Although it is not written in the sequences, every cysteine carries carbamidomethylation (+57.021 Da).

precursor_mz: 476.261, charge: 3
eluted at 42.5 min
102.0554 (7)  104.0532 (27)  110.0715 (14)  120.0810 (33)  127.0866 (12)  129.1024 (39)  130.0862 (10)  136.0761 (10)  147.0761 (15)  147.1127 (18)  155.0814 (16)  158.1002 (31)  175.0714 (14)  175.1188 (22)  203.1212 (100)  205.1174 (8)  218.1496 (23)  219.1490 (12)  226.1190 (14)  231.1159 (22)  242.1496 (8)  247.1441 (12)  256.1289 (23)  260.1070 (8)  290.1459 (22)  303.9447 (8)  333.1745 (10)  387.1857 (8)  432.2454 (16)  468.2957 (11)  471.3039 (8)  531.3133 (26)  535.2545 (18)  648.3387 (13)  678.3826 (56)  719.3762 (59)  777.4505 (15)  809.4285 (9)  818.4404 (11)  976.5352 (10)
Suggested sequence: GPAPQMFNLARPK
Certainty: 0.90
PTMs: none | Formula: C64H103N19O16S | Share of listed intensity explained: 23% | Taxon: Mus musculus | Order not fixed by the main ion series: G1-P2, P4-Q5, M6-L9, A10-P12
Annotation: 147.1127 (y(1)); 471.3039 (y(4)); 976.5352 (y(8)); 155.0814 (b(2)); 226.1190 (b(3)); 129.1024 (y(1)-18); 130.0862 (y(1)-17); 127.0866 (a(2)); 104.0532 (immonium M); 120.0810 (immonium F)
Looks chimeric with: SSVFVVDAK (2+, m/z 476.26): 175.0714 (b(2)); 218.1496 (y(2)); 333.1745 (y(3)); 432.2454 (y(4)); 531.3133 (y(5)); 678.3826 (y(6)); 777.4505 (y(7))

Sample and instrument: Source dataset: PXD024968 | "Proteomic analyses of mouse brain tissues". This one is from Mus musculus. The proteins had been digested by trypsin. The mass spectrometer used was Q Exactive HF, with HCD as the fragmentation method.